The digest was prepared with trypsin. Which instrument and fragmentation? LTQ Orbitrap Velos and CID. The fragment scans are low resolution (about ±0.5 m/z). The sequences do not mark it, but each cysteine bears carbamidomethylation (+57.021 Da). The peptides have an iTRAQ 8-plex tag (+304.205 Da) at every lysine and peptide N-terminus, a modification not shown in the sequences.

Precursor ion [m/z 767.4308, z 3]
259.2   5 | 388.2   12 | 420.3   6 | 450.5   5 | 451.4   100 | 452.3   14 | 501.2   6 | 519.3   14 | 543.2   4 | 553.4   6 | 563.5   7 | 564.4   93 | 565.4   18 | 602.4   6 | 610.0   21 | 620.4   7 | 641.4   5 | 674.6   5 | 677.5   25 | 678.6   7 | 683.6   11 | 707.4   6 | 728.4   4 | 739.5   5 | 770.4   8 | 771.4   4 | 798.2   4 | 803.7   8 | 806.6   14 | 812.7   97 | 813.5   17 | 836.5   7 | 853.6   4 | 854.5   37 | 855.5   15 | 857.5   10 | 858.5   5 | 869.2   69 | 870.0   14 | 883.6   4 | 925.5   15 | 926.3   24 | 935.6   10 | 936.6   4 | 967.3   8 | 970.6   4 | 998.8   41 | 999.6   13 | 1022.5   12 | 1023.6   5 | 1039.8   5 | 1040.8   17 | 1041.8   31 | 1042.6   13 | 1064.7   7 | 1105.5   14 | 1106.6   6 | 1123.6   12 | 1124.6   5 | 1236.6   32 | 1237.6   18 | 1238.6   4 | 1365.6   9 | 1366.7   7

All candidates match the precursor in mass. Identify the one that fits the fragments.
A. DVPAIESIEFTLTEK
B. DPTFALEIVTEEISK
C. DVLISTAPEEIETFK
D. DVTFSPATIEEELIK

Best fit: D
The b and y ions that match come to 4 for A, 3 for B, 3 for C and 14 for D.

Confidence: 99%
Identified fragments: 420.3 = b1 | 451.4 = y1 | 452.3 = y1 13C | 519.3 = b2 | 553.4 = b8-H2O^2+ | 564.4 = y2 | 565.4 = y2 13C | 602.4 = b3-H2O | 610.0 = b9-H2O^2+ | 620.4 = b3 | 677.5 = y3 | 678.6 = y3 13C | 683.6 = b10^2+ | 803.7 = b12-H2O^2+ | 806.6 = y4 | 812.7 = b12^2+ | 836.5 = b5-H2O | 854.5 = b5 | 855.5 = b5 13C | 869.2 = b13^2+ | 925.5 = b14^2+ | 935.6 = y5 | 936.6 = y5 13C | 1022.5 = b7 | 1023.6 = b7 13C | 1064.7 = y6 | 1123.6 = b8 | 1124.6 = b8 13C | 1236.6 = b9 | 1237.6 = b9 13C | 1365.6 = b10 | 1366.7 = b10 13C